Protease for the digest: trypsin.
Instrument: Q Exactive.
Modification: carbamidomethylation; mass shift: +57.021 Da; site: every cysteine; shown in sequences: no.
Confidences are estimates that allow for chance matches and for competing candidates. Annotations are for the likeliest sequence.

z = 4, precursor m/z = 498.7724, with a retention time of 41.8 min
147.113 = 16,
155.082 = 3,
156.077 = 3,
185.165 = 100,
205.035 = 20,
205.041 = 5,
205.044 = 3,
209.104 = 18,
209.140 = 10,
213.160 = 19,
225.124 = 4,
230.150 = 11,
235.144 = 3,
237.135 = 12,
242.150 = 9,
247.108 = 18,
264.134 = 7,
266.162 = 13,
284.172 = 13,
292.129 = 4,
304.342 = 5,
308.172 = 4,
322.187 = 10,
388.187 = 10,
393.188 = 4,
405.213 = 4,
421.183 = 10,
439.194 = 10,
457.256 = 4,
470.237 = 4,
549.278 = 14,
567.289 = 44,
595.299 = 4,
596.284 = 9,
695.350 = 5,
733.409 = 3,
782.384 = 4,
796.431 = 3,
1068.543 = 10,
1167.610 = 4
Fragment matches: y(1) +K 147.113, y(2) +H 284.172, y(4) +GE 470.237, y(5) +P 567.289, y(7) +TK 796.431, y(10) +SGQ 1068.543, y(11) +V 1167.610, b(2) +VI 213.160, y(2)-H2O 266.162, y(5)-H2O 549.278, a(2) 185.165, int. PG 155.082, int. AH 209.104, int. HV-CO 209.140, int. TK 230.150, int. HV 237.135, int. IQ 242.150, int. QY-CO 264.134, int. QY 292.129, int. AHV 308.172, int. LAH 322.187, int. IQY 405.213, int. PGEH 421.183
Leading candidate: VIQYLAHVSGQTKPGEHK
Chance of being right: 0.90
Molecular formula: C89H142N26O26
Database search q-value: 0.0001
Order taken from the database: V1-I2, Q3-H7, S9-Q11, T12-K13, G15-E16